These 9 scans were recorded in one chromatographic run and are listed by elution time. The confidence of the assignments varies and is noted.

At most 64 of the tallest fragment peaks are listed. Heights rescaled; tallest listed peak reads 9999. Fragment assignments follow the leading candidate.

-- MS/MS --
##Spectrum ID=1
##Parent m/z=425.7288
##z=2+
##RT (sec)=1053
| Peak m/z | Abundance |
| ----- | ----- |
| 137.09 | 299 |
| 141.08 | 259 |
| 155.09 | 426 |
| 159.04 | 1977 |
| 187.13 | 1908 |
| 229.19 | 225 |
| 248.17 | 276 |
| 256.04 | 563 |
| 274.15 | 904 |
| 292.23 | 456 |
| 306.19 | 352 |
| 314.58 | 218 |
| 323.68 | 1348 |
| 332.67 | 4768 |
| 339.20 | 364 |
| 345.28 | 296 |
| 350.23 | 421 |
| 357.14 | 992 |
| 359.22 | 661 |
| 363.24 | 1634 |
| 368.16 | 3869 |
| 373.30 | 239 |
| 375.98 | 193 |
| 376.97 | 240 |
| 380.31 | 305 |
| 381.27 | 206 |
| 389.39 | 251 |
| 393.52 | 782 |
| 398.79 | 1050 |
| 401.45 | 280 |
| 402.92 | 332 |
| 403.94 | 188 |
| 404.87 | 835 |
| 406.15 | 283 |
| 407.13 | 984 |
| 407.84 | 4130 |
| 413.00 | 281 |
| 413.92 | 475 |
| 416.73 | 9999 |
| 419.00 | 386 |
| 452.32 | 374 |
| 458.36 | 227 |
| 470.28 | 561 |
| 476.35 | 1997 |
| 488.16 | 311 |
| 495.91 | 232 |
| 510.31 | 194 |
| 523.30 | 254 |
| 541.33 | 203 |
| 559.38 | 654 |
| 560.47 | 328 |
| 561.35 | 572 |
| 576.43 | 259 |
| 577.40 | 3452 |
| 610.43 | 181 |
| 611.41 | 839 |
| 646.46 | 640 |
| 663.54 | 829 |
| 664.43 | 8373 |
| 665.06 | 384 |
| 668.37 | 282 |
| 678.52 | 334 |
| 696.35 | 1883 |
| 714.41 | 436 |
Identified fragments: 155.09 -> y1 | 159.04 -> a2 | 187.13 -> b2 | 256.04 -> b3-H2O | 274.15 -> b3 | 292.23 -> y2 | 332.67 -> y6 2+ | 345.28 -> y3-H2O | 357.14 -> b4-H2O | 363.24 -> y3 | 368.16 -> y7 2+ | 416.73 -> parent-H2O 2+ | 458.36 -> y4-H2O | 470.28 -> b5-H2O | 476.35 -> y4 | 541.33 -> b6-H2O | 577.40 -> y5 | 646.46 -> y6-H2O | 664.43 -> y6 | 668.37 -> a7 | 696.35 -> b7
Proposed peptide: DASTLAHK[Label:13C(6)15N(2)] 0.99
Matched intensity: 67%; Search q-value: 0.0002

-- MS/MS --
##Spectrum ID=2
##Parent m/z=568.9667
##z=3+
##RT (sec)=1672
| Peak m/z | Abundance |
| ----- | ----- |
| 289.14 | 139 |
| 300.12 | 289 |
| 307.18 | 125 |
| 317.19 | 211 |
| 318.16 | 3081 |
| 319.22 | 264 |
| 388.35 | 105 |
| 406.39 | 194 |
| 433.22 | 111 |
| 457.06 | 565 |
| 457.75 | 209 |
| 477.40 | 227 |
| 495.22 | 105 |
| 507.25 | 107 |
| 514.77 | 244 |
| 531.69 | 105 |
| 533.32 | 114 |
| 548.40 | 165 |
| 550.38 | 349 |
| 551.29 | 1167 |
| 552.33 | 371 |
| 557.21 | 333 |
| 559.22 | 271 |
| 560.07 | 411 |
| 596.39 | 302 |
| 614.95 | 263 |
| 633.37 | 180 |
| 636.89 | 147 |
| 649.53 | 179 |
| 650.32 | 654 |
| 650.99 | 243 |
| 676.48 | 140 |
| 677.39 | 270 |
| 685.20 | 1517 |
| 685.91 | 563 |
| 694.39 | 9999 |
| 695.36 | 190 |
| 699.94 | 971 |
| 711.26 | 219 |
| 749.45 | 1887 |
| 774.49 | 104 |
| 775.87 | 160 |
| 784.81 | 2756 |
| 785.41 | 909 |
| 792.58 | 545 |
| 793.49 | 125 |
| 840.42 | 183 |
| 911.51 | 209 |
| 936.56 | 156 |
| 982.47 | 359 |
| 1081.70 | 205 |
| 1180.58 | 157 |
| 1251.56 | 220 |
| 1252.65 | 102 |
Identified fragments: 300.12 -> y2-H2O | 317.19 -> y5 2+ | 318.16 -> y2 | 477.40 -> b5 | 514.77 -> y9 2+ | 614.95 -> y11 2+ | 650.32 -> y12 2+ | 677.39 -> b7 | 685.20 -> b14-H2O 2+ | 694.39 -> b14 2+ | 699.94 -> y13 2+ | 749.45 -> y14 2+ | 784.81 -> y15 2+ | 792.58 -> b8 | 793.49 -> b8 isotope
Proposed peptide: K[Label:13C(6)15N(2)]AVVAAEDSGK[Label:13C(6)15N(2)]AEDYK[Label:13C(6)15N(2)] 0.99
Matched intensity: 69%; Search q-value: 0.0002

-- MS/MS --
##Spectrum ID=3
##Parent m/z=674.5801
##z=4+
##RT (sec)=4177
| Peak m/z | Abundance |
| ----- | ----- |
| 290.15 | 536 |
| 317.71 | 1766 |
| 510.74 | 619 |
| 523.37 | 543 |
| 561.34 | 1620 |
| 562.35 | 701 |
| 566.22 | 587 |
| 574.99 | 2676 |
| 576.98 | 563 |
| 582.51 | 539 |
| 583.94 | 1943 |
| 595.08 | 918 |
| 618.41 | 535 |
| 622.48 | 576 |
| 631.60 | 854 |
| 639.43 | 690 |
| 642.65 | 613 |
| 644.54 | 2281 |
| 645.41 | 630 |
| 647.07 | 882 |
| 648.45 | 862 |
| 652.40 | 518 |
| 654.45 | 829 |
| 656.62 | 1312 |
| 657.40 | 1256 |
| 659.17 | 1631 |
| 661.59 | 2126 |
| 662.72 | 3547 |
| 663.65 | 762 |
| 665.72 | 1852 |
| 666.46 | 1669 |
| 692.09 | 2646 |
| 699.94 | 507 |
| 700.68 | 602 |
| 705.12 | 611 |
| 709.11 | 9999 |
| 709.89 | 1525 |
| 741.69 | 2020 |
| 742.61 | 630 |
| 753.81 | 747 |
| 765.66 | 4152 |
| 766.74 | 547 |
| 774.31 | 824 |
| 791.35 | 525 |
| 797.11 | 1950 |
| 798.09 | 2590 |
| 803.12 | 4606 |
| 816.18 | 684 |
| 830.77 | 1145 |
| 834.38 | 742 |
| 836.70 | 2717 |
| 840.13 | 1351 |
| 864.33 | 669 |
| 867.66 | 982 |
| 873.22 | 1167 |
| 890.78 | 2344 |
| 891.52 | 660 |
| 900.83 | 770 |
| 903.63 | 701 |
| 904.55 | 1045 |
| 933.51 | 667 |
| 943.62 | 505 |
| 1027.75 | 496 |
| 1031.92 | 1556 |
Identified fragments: 317.71 -> y5 2+ | 583.94 -> b9 2+ | 595.08 -> y10 2+ | 644.54 -> y11 2+ | 709.11 -> y12 2+ | 765.66 -> y13 2+ | 803.12 -> y20 3+ or b20 3+ | 816.18 -> y14 2+ | 873.22 -> y15 2+ or b14-H2O 2+ | 1031.92 -> b17 2+
Proposed peptide: [Carbamidomethyl]-MTFKQEENTIEVVRPSDSKEDR 0.55; MTFK[Carbamidomethyl]QEENTIEVVRPSDSKEDR 0.05; anything else 0.40

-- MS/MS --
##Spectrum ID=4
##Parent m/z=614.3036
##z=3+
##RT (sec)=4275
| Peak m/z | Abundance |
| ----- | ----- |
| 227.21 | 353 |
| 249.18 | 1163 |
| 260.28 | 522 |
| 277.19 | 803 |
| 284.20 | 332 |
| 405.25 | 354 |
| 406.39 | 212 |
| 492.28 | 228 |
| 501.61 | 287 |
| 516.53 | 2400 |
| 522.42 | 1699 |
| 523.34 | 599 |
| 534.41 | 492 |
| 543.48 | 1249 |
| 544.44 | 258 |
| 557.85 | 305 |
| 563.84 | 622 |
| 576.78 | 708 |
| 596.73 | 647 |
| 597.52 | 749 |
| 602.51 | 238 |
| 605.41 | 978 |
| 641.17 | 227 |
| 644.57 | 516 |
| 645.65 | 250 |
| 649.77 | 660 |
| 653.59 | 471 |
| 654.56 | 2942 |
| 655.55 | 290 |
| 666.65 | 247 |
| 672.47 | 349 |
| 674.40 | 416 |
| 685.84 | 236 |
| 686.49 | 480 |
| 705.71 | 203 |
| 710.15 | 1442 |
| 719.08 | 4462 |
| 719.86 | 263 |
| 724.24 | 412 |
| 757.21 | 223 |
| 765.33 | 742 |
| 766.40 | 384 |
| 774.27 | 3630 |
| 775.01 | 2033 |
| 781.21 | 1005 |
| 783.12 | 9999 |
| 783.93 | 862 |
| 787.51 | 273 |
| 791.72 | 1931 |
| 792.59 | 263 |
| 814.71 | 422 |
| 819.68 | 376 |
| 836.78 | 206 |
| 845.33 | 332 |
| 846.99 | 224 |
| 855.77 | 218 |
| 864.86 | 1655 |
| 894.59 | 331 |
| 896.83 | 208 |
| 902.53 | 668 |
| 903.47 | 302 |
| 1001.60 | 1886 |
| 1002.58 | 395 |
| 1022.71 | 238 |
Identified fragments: 249.18 -> a2 | 260.28 -> y2 | 277.19 -> b2 | 405.25 -> b3 | 516.53 -> y14-H2O 3+ or b4-H2O | 522.42 -> y14 3+ | 534.41 -> b4 | 543.48 -> y5 | 544.44 -> y5 isotope | 654.56 -> y12 2+ or y6-H2O | 672.47 -> y6 | 710.15 -> y13-H2O 2+ | 719.08 -> y13 2+ | 774.27 -> y14-H2O 2+ | 783.12 -> y14 2+ | 791.72 -> b14 2+ | 819.68 -> y7 | 864.86 -> y15 2+ | 1022.71 -> b9
Proposed peptide: LYQEN[Deamidated]GKTSFEPADLK 0.75; anything else 0.25

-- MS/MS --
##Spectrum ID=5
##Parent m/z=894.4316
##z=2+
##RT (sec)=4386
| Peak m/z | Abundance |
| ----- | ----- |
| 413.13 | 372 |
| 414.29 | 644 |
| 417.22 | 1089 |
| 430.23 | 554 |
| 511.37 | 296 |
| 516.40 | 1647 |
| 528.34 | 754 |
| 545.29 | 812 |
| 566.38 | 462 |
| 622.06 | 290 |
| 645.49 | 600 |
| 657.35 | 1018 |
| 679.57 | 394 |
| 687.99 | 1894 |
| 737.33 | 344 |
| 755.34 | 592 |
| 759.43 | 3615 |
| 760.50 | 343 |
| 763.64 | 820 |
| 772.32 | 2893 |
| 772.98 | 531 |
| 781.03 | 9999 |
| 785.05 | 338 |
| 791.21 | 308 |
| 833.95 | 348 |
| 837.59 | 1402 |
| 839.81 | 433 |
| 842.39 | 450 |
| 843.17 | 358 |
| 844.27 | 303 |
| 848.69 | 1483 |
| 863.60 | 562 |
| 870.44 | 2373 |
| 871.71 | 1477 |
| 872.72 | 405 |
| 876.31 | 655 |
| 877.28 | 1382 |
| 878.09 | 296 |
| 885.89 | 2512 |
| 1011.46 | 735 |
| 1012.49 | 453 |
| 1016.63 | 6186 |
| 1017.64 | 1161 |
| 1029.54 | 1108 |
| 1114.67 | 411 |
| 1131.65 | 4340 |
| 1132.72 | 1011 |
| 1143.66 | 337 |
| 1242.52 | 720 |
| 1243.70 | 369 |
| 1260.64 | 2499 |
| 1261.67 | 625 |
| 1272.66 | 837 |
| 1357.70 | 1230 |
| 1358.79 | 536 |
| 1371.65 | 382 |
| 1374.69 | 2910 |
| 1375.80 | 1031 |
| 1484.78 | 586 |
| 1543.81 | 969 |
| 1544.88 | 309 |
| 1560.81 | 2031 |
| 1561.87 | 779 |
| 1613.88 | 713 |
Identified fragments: 414.29 -> b3 | 417.22 -> y3 | 511.37 -> b4-NH3 | 516.40 -> y4 | 528.34 -> b4 | 566.38 -> y9 2+ | 645.49 -> y5 | 657.35 -> b5 | 687.99 -> y11 2+ | 755.34 -> b6-NH3 | 759.43 -> y6 | 760.50 -> y6 isotope | 772.32 -> b6 | 781.03 -> y12 2+ | 837.59 -> y13 2+ | 870.44 -> y7-H2O | 1011.46 -> b8-H2O | 1016.63 -> y8 | 1017.64 -> y8 isotope | 1029.54 -> b8 | 1114.67 -> y9-NH3 | 1131.65 -> y9 | 1132.72 -> y9 isotope | 1143.66 -> b9 | 1260.64 -> y10 | 1261.67 -> y10 isotope | 1272.66 -> b10 | 1357.70 -> y11-NH3 | 1358.79 -> y11-NH3 isotope | 1371.65 -> b11 | 1374.69 -> y11 | 1375.80 -> y11 isotope | 1484.78 -> b12 | 1543.81 -> y12-NH3 | 1544.88 -> y12-NH3 isotope | 1560.81 -> y12 | 1561.87 -> y12 isotope | 1613.88 -> b13
Proposed peptide: [Carbamidomethyl]-GLWNEDKENEVIER 0.85; anything else 0.15
Matched intensity: 78%; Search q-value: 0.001

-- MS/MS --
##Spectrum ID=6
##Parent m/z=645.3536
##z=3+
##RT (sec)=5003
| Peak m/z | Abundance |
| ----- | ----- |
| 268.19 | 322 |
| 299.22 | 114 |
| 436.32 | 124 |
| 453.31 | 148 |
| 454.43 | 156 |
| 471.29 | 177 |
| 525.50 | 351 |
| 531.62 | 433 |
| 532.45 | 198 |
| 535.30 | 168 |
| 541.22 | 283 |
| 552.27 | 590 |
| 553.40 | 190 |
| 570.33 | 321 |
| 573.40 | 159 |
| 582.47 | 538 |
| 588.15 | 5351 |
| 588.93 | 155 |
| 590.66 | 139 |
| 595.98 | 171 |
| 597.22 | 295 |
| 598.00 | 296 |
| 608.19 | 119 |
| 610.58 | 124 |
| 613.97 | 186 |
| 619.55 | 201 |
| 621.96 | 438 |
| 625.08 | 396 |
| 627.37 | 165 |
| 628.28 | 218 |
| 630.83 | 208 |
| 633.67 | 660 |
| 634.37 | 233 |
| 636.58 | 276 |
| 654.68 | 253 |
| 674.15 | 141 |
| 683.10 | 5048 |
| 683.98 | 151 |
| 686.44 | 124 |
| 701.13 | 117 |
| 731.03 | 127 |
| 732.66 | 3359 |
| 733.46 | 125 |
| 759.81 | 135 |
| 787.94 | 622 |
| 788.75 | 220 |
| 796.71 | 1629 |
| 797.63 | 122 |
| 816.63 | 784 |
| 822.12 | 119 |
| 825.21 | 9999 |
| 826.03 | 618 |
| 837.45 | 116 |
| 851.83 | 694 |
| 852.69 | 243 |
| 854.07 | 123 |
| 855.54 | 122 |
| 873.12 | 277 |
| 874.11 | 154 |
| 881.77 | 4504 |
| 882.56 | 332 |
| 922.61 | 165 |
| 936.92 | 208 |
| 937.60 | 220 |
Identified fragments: -
Proposed peptide: not identified

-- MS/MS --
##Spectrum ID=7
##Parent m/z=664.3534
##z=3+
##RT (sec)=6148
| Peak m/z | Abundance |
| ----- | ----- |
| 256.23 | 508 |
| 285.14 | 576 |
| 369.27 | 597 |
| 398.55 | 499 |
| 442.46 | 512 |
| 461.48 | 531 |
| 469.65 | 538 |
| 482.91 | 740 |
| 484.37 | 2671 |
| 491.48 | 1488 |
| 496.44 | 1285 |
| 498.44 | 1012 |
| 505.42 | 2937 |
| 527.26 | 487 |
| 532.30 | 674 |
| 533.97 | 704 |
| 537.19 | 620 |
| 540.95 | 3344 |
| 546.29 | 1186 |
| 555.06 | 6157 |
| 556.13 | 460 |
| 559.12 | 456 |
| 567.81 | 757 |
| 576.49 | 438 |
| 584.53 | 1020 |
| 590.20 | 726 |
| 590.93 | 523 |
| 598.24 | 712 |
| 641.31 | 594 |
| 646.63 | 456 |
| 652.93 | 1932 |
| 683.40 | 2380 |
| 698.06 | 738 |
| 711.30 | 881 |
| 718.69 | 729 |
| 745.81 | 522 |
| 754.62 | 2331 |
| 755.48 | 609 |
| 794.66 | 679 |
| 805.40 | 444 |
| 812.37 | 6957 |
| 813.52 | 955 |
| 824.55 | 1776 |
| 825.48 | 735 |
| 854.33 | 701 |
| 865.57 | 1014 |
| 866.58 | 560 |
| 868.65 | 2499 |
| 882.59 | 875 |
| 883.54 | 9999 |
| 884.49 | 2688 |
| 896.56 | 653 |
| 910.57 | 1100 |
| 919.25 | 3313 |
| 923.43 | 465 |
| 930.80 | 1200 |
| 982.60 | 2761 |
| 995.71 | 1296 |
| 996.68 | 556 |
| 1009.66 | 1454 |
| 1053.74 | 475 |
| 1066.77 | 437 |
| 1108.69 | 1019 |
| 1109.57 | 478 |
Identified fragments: 256.23 -> y2 | 369.27 -> y3 | 484.37 -> y4 | 496.44 -> b9-H2O 2+ | 505.42 -> b9 2+ | 527.26 -> y10 2+ | 555.06 -> b10 2+ | 584.53 -> y11 2+ | 598.24 -> b5 | 683.40 -> y6 or a6 | 711.30 -> b6 | 754.62 -> b14 2+ | 812.37 -> y7 or b15 2+ | 824.55 -> b7 | 825.48 -> b7 isotope | 865.57 -> y8-H2O | 868.65 -> b16 2+ | 883.54 -> y8 | 884.49 -> y8 isotope | 919.25 -> b17 2+ | 930.80 -> y17 2+ | 982.60 -> y9 | 1009.66 -> b9 | 1053.74 -> y10 | 1108.69 -> b10 | 1109.57 -> b10 isotope
Proposed peptide: MNK[Label:13C(6)15N(2)]TDLINAVAEQADLTK[Label:13C(6)15N(2)] 0.99
Matched intensity: 66%; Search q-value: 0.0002

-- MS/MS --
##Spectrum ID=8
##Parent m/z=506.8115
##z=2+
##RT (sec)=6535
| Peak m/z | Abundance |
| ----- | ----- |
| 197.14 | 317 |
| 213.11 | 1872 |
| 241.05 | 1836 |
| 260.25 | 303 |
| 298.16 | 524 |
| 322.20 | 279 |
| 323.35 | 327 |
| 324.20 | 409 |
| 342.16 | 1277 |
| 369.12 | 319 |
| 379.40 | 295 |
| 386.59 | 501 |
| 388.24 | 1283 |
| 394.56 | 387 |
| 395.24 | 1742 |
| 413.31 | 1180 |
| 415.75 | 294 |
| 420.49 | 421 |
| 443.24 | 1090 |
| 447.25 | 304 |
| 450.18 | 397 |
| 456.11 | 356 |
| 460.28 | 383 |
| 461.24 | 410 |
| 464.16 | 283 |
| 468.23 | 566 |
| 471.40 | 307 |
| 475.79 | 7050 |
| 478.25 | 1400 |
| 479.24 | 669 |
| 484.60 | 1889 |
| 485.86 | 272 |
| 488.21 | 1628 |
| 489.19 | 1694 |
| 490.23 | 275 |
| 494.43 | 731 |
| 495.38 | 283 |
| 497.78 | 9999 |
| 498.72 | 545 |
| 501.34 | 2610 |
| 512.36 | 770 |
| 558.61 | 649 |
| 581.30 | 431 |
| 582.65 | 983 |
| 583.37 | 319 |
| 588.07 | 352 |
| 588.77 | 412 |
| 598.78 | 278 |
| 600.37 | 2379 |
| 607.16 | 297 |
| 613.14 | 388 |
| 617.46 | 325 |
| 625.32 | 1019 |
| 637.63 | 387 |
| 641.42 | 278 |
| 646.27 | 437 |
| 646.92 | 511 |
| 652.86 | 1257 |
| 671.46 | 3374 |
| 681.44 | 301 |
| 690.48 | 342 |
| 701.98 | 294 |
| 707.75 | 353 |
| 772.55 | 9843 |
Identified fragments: 213.11 -> a2 | 241.05 -> b2 | 324.20 -> b3-H2O | 342.16 -> b3 | 388.24 -> y3 | 395.24 -> b4-H2O | 413.31 -> b4 | 443.24 -> y8 2+ | 497.78 -> parent-H2O 2+ | 501.34 -> y4 | 512.36 -> b5 | 583.37 -> y5-NH3 | 600.37 -> y5 | 625.32 -> b6 | 671.46 -> y6 | 772.55 -> y7
Proposed peptide: [Delta:H(2)C(2)]-TLTAVLNVR 0.80; anything else 0.20

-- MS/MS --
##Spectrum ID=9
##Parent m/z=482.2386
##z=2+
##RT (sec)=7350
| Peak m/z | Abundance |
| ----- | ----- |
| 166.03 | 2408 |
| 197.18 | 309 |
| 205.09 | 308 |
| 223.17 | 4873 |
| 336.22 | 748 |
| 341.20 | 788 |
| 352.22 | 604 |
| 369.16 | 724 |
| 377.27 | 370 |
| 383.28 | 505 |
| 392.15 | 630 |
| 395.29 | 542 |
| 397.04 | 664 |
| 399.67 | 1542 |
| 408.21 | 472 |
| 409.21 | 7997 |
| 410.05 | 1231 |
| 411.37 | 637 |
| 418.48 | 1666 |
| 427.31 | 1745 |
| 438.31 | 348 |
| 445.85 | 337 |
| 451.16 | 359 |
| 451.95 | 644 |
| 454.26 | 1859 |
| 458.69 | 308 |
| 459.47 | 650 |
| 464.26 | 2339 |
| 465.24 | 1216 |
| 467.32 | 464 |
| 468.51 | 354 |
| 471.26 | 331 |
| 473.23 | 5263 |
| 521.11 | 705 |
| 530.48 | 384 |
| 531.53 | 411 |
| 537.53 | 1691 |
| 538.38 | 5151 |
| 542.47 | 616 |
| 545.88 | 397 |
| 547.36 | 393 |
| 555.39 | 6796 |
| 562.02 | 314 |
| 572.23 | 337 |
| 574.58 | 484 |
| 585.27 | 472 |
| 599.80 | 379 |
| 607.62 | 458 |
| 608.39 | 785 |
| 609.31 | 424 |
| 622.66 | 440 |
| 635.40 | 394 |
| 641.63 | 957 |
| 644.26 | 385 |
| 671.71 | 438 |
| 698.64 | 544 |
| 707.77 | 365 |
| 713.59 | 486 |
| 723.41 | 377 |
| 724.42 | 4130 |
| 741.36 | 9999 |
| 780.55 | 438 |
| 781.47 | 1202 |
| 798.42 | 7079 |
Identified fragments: 166.03 -> y1 | 205.09 -> y2-H2O | 223.17 -> y2 | 409.21 -> y3 | 410.05 -> y3 isotope | 427.31 -> b4 | 467.32 -> b5-NH3 | 473.23 -> parent-H2O 2+ | 555.39 -> b6 | 723.41 -> b7-H2O | 724.42 -> b7-NH3 | 741.36 -> b7 | 781.47 -> b8-NH3 | 798.42 -> b8
Proposed peptide: [Carbamidomethyl]-AQGLGAWGF 0.70; anything else 0.30

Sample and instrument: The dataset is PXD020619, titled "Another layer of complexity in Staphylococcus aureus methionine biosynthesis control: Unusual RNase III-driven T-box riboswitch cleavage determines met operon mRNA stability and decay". Biological source: Staphylococcus aureus subsp. aureus str. Newman. Digestion was done with trypsin. Fragmented by CID. The fragment scans are low resolution (about ±0.5 m/z).